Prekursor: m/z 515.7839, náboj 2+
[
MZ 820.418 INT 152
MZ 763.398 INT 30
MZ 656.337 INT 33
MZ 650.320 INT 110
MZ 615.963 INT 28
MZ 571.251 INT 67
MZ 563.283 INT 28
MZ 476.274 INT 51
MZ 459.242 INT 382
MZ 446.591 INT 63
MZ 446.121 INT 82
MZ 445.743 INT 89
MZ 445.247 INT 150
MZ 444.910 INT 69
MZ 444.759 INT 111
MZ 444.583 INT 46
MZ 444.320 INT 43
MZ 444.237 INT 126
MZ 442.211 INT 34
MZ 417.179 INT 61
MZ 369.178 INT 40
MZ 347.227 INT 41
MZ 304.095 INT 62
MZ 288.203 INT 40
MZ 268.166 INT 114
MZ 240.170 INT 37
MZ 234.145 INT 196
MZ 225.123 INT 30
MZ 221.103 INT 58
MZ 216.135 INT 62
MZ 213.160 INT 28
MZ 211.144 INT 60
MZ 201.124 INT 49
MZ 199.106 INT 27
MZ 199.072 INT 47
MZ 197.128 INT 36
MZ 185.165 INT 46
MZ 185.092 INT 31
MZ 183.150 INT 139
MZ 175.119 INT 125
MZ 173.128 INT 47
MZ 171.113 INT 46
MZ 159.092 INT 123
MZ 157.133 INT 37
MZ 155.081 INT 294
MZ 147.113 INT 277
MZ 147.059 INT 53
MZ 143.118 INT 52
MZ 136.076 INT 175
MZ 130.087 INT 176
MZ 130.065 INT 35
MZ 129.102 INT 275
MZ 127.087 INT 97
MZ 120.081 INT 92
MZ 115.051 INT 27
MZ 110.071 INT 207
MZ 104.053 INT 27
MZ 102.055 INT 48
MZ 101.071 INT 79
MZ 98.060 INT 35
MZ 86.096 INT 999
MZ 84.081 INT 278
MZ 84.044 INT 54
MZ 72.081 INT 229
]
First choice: LPGIC[Propionamide]ELSK - fairly high, 90%
Modified residues: propionamide on C5
Calculated monoisotopic mass: 1029.5529 Da
Explained intensity: 63%
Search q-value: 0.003
Neutral mass: 1029.553 Da
Order not fixed by the main ion series: none
Fragment annotation: [(147.113, "y1"), (234.145, "y2"), (347.227, "y3"), (476.274, "y4"), (650.320, "y5"), (763.398, "y6"), (820.418, "y7"), (459.242, "y8++"), (211.144, "b2"), (268.166, "b3"), (129.102, "y1-H2O"), (130.087, "y1-NH3"), (216.135, "y2-H2O"), (183.150, "a2"), (240.170, "a3"), (127.087, "int(PG-CO)"), (143.118, "int(GI-CO)"), (155.081, "int(PG)"), (171.113, "int(GI)"), (173.128, "int(LS-CO)"), (201.124, "int(LS)"), (304.095, "int(C[Propionamide]E)"), (417.179, "int(IC[Propionamide]E)"), (442.211, "int(PGIC[Propionamide])"), (571.251, "int(PGIC[Propionamide]E)"), (84.044, "Imm-E-H2O"), (84.081, "Imm-K-NH3"), (86.096, "Imm-L/I"), (102.055, "Imm-E")]

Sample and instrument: enzyme=trypsin. The measurements used Q Exactive as the mass spectrometer and HCD for fragmentation.